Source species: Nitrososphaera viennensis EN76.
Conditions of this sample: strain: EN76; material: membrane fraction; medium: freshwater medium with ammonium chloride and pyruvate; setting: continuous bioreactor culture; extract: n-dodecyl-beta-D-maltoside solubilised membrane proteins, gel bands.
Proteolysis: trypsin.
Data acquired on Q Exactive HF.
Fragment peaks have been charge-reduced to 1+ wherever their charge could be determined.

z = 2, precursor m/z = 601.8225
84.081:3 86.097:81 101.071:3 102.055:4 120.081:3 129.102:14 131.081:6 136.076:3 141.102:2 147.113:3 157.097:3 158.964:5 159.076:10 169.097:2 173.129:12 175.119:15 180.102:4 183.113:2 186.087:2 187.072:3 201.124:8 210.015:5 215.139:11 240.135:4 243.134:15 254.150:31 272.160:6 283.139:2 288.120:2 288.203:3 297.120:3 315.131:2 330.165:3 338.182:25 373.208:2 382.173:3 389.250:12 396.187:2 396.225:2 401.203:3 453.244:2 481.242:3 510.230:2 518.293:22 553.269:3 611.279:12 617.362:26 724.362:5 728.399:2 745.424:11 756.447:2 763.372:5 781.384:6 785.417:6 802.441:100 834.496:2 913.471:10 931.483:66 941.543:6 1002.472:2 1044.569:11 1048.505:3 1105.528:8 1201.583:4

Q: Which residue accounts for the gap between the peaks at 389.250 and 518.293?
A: Spacing 129.043 -> glutamate (E), residue mass 129.043.

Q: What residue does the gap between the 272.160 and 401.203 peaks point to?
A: The gap equals 129.043 and corresponds to glutamate (E), which has a residue mass of 129.043.

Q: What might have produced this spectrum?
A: ASLEGQVETLR (secure, 99%)

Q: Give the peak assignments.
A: 86.097 (L/I immonium); 101.071 (Q immonium); 102.055 (E immonium); 131.081 (a2); 159.076 (b2); 173.129 (int SL-CO); 175.119 (y1); 183.113 (int SL-H2O); 186.087 (int GQ); 187.072 (int EG); 201.124 (int SL); 215.139 (int TL); 243.134 (int LE); 254.150 (b3-H2O); 272.160 (b3); 288.203 (y2); 297.120 (int EGQ-H2O); 315.131 (int EGQ); 330.165 (int SLE); 373.208 (a4); 389.250 (y3); 401.203 (b4); 518.293 (y4); 617.362 (y5); 728.399 (y6-NH3); 745.424 (y6); 785.417 (y7-NH3); 802.441 (y7); 913.471 (y8-H2O); 931.483 (y8); 1044.569 (y9)

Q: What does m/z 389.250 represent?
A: m/z 389.250 represents y3, namely the last 3 residues (TLR), charge 1+.

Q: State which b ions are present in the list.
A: b2, b3 and b4.